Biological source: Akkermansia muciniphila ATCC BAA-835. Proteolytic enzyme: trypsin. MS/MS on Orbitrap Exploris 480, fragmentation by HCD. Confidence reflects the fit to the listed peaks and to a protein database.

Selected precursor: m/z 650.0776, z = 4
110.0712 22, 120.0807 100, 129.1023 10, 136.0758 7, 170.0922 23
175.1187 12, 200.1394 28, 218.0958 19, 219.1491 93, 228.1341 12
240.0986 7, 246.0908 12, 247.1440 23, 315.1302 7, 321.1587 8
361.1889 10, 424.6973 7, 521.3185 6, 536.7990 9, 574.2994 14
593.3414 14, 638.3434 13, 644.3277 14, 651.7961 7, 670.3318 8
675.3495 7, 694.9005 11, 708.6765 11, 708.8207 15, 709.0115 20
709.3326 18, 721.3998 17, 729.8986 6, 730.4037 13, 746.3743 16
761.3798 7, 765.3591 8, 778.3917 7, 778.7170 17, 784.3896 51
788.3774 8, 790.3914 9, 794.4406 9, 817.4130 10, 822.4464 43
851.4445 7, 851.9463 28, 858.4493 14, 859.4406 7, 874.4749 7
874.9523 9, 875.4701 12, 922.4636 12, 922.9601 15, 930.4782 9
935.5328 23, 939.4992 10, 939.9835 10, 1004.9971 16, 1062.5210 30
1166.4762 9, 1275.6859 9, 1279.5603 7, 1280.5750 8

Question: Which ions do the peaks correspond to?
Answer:
mz,ion
110.0712,Imm-H
120.0807,Imm-F
136.0758,Imm-Y
175.1187,y1
200.1394,internal NL-CO
219.1491,a2
228.1341,internal NL
247.1440,b2
361.1889,b3
521.3185,y4
536.7990,y9++
593.3414,y10++
670.3318,y16+++
708.6765,y17+++
709.0115,y17+++ M+1
721.3998,y6
746.3743,y18+++
784.3896,y19+++
817.4130,y20+++
822.4464,y7
874.9523,y14++
930.4782,y15-H2O++
935.5328,y8
1004.9971,y16++
1062.5210,y17++
1279.5603,b10-H2O
1280.5750,b10-NH3

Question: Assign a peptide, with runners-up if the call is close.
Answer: FVNLDMEEYRDLHLTAEAFKR
Estimated confidence: confident

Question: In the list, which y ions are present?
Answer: y1, y4, y6, y7, y8, y9, y10, y14, y16, y17, y18, y19 and y20.

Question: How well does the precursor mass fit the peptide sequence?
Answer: theoretical_mz=650.0759; error=+2.6 ppm.

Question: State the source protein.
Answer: L-glutamate gamma-semialdehyde dehydrogenase (Amuc_2066, B2UPA5), residues 243 to 263.